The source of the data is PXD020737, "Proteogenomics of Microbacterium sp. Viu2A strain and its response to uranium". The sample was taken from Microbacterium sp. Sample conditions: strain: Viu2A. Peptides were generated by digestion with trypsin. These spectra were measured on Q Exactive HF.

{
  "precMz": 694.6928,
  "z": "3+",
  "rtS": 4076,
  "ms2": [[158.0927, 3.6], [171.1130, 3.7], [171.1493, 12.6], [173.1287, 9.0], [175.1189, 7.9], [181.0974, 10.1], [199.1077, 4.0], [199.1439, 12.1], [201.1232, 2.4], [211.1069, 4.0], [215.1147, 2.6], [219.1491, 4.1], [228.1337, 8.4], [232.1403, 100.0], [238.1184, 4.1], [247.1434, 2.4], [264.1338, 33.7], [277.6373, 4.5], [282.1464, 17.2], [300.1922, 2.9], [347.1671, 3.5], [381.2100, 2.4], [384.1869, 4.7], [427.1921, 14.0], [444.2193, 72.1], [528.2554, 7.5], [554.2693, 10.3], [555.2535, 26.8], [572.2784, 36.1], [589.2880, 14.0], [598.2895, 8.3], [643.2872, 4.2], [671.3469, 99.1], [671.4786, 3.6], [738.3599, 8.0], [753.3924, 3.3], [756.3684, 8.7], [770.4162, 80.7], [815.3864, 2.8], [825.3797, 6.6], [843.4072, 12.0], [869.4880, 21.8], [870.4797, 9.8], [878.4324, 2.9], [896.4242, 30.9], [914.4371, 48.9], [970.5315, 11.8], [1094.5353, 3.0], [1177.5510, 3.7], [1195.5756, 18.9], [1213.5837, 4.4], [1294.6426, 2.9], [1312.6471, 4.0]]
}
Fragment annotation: 232.1403: y2, 671.3469: y6, 770.4162: y7, 444.2193: y4, 914.4371: b9, 572.2784: y5, 896.4242: b9-H2O, 555.2535: y5-NH3, 869.4880: y8, 1195.5756: b12-H2O, 427.1921: y4-NH3, 171.1493: internal-VV-CO, 199.1439: internal-VV, 843.4072: b8, 970.5315: y9, 554.2693: y5-H2O, 181.0974: internal-PT-H2O, 173.1287: internal-SL-CO, 756.3684: b7, 228.1337: internal-VQ, 598.2895: b12-H2O^2+, 738.3599: b7-H2O, 175.1189: y1, 277.6373: y5-H2O^2+, 1213.5837: b12, 643.2872: b6, 219.1491: a2, 1312.6471: b13, 199.1077: internal-PT, 171.1130: internal-PT-CO, 158.0927: y1-NH3, 347.1671: y3, 753.3924: y7-NH3, 1094.5353: b11-H2O, 300.1922: internal-TVV, 1294.6426: b13-H2O, 215.1147: y2-NH3, 201.1232: internal-SL, 247.1434: b2
Best match: VFDGHSLSAPTTVVVQPDGR, 0.99
Mods: none
Formula: C91H144N26O30
Theoretical neutral mass: 2081.0542 Da
Explained intensity: 86%
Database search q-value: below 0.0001
Protein match: Amidohydrolase (DC432_14890, A0A2T7VZK8)
Location: 19-38
Observed mass: 2081.057 Da
Order not fixed by the main ion series: V1-F2, D3-S6, P10-T11